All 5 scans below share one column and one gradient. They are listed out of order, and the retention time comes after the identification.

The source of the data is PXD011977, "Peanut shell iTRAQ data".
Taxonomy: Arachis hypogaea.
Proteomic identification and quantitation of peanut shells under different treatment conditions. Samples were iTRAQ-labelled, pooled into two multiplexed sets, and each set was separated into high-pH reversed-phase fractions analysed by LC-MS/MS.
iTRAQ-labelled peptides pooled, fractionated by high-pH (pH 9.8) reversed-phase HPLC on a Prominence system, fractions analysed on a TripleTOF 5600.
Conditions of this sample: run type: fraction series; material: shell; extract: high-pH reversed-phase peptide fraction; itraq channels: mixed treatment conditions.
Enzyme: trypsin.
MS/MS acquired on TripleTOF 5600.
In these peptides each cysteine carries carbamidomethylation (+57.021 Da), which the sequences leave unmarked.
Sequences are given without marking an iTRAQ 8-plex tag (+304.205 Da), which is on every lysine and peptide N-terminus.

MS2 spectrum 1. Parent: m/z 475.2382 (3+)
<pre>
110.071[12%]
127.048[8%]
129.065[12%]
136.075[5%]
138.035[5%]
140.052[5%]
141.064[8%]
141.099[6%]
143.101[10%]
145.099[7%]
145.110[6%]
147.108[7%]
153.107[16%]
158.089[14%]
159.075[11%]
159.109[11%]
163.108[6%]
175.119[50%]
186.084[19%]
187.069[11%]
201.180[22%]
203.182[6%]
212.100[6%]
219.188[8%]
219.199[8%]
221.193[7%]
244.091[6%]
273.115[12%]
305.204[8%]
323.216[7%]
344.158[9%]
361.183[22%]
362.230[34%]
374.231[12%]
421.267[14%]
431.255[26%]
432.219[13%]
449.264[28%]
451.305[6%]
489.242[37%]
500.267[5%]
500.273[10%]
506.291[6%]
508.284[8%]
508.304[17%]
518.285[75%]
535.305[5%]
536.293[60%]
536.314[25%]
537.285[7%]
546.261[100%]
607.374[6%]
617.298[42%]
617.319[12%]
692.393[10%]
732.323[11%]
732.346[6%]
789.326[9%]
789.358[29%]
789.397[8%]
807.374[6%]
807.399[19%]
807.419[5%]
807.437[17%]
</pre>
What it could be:
#1 GSSVGDAGGAADR - almost certain, 99%
Peak identities: 546.261 (y6) | 518.285 (b3-H2O) | 536.293 (b3) | 175.119 (y1) | 617.298 (y7) | 489.242 (y5) | 362.230 (b1) | 789.358 (y9) | 449.264 (b2) | 431.255 (b2-H2O) | 361.183 (y3) | 508.304 (a3) | 421.267 (a2) | 432.219 (y4) | 129.065 (internal AG) | 273.115 (y2-NH3) | 732.323 (y8) | 159.075 (internal DA-CO) | 187.069 (internal DA) | 692.393 (b5) | 344.158 (y3-NH3) | 789.397 (b6-H2O) | 244.091 (internal GDA) | 807.419 (b6)
tR = 4.0 min

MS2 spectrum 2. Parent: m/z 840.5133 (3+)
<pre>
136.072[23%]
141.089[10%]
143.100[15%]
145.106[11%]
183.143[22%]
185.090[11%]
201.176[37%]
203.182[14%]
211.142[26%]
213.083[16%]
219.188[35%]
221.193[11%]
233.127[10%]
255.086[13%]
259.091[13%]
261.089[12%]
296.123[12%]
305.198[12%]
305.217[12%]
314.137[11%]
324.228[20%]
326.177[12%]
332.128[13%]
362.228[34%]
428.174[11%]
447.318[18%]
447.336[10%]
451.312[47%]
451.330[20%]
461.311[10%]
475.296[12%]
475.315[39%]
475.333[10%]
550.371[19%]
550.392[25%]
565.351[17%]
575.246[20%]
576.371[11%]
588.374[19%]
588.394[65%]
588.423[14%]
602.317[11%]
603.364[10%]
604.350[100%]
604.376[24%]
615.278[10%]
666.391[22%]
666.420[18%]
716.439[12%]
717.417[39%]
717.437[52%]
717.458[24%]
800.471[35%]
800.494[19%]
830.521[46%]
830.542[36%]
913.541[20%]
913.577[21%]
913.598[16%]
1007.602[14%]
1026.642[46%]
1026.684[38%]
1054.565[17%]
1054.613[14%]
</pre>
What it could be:
#1 GLLPDLLPLLYDQTIVK - highly likely, 90%
#2 GLLPDLLPLIYDQTIVK - less likely, 10%
I/L variants: identical fragment masses.
Peak identities for the leading candidate: 588.394 (b3) | 451.312 (y1) | 1026.642 (b7) | 475.315 (b2) | 800.471 (b5) | 362.228 (b1) | 550.392 (y2) | 136.072 (Y immonium) | 913.577 (b6) | 324.228 (internal LLP) | 447.318 (a2) | 1007.602 (y6) | 602.317 (internal PLLYD)
tR = 59.5 min

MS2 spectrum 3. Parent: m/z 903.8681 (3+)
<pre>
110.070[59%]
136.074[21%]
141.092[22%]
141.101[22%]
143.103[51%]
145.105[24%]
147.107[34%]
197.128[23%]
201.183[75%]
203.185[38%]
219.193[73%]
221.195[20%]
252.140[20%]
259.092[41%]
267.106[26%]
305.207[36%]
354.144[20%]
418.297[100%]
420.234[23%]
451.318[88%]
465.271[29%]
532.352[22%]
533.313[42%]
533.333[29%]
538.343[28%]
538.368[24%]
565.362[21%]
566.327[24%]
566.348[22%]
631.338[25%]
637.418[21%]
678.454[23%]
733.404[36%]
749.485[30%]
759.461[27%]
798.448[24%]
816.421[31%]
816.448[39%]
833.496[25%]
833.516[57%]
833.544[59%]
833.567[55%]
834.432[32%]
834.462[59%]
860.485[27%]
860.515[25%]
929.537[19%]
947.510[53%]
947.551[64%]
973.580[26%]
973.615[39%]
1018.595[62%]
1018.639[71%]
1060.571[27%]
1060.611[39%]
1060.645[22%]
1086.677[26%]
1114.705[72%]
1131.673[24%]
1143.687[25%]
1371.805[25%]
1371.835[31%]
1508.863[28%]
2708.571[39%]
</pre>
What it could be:
#1 LGGLNTLLGVEHSPALPVVSK - almost certain, 99%
Peak identities: 418.297 (b1) | 451.318 (y1) | 1114.705 (y8) | 110.070 (H immonium) | 833.544 (y5) | 973.615 (b7) | 538.343 (y2) | 1508.863 (b12) | 759.461 (b5) | 860.485 (y14-NH3(2+)) | 1086.677 (b8) | 860.515 (b6) | 1143.687 (b9) | 1371.805 (b11) | 798.448 (b13(2+)) | 637.418 (y3)
tR = 42.7 min

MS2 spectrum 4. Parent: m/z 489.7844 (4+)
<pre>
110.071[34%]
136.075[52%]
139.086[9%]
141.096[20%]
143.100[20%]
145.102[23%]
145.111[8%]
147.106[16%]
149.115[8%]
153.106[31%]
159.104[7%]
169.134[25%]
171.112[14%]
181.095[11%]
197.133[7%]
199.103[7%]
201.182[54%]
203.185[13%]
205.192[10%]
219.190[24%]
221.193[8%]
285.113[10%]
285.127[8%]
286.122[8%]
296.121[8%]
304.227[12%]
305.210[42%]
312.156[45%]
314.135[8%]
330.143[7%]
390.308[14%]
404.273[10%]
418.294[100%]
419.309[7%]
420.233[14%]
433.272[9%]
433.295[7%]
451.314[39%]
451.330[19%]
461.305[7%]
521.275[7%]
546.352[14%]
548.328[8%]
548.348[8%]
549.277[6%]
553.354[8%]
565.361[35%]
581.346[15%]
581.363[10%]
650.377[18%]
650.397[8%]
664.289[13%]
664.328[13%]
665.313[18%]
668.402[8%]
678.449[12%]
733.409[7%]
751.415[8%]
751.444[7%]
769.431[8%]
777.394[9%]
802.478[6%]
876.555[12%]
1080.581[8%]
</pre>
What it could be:
#1 IYSTPVDPTLNK - almost certain, 99%
Peak identities: 418.294 (b1) | 136.075 (Y immonium) | 312.156 (internal PVD) | 305.210 (cleaved tag) | 451.314 (y1) | 565.361 (y2) | 650.377 (b3-H2O) | 390.308 (a1) | 678.449 (y3) | 876.555 (y5) | 581.363 (b2) | 314.135 (internal DPT) | 668.402 (b3) | 296.121 (internal DPT-H2O) | 751.415 (b4-H2O) | 548.328 (y2-NH3) | 1080.581 (b7) | 769.431 (b4)
tR = 20.5 min

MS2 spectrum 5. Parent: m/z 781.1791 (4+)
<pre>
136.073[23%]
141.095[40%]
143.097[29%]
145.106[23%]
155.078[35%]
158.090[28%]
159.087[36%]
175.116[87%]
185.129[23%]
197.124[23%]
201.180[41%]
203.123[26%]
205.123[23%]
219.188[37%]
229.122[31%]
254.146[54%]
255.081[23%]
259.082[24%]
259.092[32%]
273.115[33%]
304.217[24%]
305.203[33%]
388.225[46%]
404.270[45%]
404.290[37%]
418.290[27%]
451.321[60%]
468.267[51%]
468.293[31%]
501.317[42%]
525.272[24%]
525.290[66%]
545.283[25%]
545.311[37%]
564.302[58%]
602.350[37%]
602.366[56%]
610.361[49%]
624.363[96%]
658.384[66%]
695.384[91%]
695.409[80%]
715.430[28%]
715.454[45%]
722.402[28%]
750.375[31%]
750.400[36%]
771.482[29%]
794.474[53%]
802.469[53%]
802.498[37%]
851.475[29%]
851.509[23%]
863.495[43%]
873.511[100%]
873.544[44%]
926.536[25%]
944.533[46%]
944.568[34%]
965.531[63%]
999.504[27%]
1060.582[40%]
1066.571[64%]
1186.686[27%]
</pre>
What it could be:
#1 YGVAVGNTPGVLTETTAELAASLTLAAAR - almost certain, 99%
Peak identities: 873.511 (y9) | 624.363 (b3) | 175.116 (y1) | 695.409 (b4) | 525.290 (b2) | 1066.571 (b8) | 965.531 (b7) | 602.366 (y6) | 794.474 (b5) | 802.469 (y8) | 468.267 (b1) | 388.225 (y4) | 715.454 (y7) | 501.317 (y5) | 944.568 (y10) | 158.090 (y1-NH3) | 1186.686 (y12) | 926.536 (y10-H2O) | 851.509 (b6)
tR = 59.5 min